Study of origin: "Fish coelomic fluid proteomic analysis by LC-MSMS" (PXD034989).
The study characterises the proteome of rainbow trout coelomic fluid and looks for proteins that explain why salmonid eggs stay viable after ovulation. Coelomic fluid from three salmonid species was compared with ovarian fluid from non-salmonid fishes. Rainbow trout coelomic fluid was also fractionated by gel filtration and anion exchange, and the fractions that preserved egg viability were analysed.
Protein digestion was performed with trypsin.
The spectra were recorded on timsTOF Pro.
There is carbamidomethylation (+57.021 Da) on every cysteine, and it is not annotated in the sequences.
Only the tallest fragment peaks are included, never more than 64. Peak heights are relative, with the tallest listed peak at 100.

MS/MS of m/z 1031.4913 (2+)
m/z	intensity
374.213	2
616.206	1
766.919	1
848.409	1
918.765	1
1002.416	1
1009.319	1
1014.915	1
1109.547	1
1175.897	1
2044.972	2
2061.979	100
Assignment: YAATHGPIGAYIPTCDAAGR
ID confidence: 60%
Matched peaks: 374.213: y4 | 2061.979: prec